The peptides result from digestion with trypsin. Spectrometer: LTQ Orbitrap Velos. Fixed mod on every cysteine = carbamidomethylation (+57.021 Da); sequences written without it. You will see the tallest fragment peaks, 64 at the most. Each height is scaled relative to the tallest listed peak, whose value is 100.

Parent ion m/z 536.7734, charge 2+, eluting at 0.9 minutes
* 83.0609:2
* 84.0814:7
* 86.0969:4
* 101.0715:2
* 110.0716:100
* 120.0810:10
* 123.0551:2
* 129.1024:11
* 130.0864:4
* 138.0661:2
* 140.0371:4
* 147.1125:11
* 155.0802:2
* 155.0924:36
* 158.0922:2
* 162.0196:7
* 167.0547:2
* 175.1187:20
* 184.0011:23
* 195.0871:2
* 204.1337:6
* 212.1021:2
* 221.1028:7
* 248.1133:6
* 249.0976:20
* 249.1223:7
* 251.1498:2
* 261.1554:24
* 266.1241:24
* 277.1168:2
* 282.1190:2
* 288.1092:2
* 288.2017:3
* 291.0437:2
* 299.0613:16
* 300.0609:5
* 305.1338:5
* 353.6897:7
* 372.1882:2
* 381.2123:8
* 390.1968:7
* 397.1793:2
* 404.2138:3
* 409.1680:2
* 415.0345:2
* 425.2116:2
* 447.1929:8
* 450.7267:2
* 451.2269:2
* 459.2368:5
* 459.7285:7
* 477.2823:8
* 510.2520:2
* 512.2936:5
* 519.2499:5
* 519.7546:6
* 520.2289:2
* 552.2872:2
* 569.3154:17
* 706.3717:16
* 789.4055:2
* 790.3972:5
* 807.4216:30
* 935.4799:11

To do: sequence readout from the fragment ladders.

The precursor at m/z 536.7734 with charge 2+ has a neutral mass of 1071.532 Da.

Series: y; read from: C-terminus; start: water plus a proton (19.018):
y1 175.1187: +156.1009 = R
y2 288.2017: +113.0830 = L/I
y4 512.2936: +224.0919 = maybe H + S; order not shown
y5 569.3154: +57.0218 = G
y6 706.3717: +137.0563 = H
y7 807.4216: +101.0499 = T
y8 935.4799: +128.0583 = Q
Step from the final y ion to the whole peptide (MH+): 137.06 = H

The steps fix HQTHG<gap 224.0919>LR, where a mass stands for residues that they leave open. Mass does not tell L from I, so L stands for either.

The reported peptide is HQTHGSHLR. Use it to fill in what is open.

224.0919: SH, 224.091 by calculation
Total: 1071.532 Da calculated, 1071.532 Da from the precursor.

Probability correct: 99%
Ion assignments: Imm-L/I = 86.0969 | Imm-Q = 101.0715 | Imm-H = 110.0716 | y(1)-NH3 = 158.0922 | y(1) = 175.1187 | internal-HG = 195.0871 | b(2)-H2O = 248.1133 | b(2)-NH3 = 249.0976 | internal-HL = 251.1498 | b(2) = 266.1241 | internal-HGS = 282.1190 | y(2) = 288.2017 | y(6)++ = 353.6897 | y(7)++ = 404.2138 | y(8)-H2O++ = 459.2368 | y(8)-NH3++ = 459.7285 | y(4) = 512.2936 | y(5)-NH3 = 552.2872 | y(5) = 569.3154 | y(6) = 706.3717 | y(7)-H2O = 789.4055 | y(7)-NH3 = 790.3972 | y(7) = 807.4216 | y(8) = 935.4799